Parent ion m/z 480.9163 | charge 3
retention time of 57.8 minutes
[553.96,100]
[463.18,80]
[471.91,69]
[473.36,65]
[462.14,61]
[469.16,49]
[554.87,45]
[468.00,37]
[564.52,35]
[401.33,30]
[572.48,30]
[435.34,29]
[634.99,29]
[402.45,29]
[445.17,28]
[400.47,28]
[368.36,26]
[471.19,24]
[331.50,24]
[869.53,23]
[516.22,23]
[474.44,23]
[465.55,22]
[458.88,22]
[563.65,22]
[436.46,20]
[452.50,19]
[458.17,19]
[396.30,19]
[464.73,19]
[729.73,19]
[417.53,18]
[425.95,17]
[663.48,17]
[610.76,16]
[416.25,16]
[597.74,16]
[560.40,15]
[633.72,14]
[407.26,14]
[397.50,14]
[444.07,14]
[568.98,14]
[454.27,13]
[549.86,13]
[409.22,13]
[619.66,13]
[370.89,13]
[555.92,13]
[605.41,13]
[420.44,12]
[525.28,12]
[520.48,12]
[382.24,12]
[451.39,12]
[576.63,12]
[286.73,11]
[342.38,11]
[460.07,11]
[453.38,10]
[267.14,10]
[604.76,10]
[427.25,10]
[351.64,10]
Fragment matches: 331.50: y3 | 402.45: y4 | 473.36: y5 | 572.48: y6 | 286.73: y6²⁺ | 351.64: y7²⁺ | 634.99: y11²⁺ | 663.48: y12²⁺ | 370.89: b6²⁺ | 869.53: b7 | 435.34: b7²⁺ | 520.48: b9²⁺ | 474.44: y5 iso1
Hits:
* DGYKFEEVAAAIK [very high]
Error: -1.8 ppm
Matched intensity: 21%
Bond coverage: 7 of 12
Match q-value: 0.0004
Neutral mass: 1439.727 Da
Stretches of unproven order: Y3-E6, A11-K13

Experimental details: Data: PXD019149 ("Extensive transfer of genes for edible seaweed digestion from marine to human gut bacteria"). Biological source: Bacteroides thetaiotaomicron. Digestion protease: trypsin. Acquired on LTQ Orbitrap Classic with CID. The fragment scans are low resolution (about ±0.5 m/z).